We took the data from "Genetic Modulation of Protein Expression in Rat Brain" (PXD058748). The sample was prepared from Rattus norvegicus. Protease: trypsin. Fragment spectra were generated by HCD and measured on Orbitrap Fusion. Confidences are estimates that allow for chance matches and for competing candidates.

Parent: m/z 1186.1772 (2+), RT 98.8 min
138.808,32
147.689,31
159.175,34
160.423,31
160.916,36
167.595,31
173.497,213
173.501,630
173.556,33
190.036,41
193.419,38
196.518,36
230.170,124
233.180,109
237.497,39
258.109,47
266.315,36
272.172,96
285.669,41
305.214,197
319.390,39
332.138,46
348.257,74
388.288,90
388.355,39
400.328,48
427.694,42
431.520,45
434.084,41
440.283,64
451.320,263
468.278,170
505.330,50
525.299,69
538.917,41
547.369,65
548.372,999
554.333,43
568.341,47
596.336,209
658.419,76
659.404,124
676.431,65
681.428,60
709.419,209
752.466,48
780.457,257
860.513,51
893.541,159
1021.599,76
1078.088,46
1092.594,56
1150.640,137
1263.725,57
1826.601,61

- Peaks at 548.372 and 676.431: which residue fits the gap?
  Gap 128.059: glutamine (Q), residue mass 128.059.

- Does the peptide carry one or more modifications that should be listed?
  Yes, namely a TMTpro tag on the N-terminus and a TMTpro tag on K16.

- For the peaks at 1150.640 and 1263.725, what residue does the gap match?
  Gap of 113.085 observed, consistent with residue mass 113.084 for leucine or isoleucine (L/I).

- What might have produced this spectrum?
  (tmtpro)-YGALALQEIFDGIQPK(tmtpro)
Probability correct: 99%

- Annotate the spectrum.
  258.109 [internal QE], 305.214 [whole tag], 440.283 [a1], 451.320 [y1], 468.278 [b1], 525.299 [b2], 548.372 [y2], 568.341 [a3], 596.336 [b3], 658.419 [y3-18], 659.404 [y3-17], 676.431 [y3], 681.428 [a4], 709.419 [b4], 752.466 [a5], 780.457 [b5], 893.541 [b6], 1021.599 [b7], 1150.640 [b8], 1263.725 [b9]

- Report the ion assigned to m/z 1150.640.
  The identity of the m/z 1150.640 peak is b8: the first 8 residues (YGALALQE), charge 1+.

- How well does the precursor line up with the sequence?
  Against the calculated m/z of 1186.1795, the error is -1.9 ppm.

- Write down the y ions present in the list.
  y1, y2 and y3.

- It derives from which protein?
  Exportin-2 (Cse1l, A0ABK0L107), residues 801 to 816.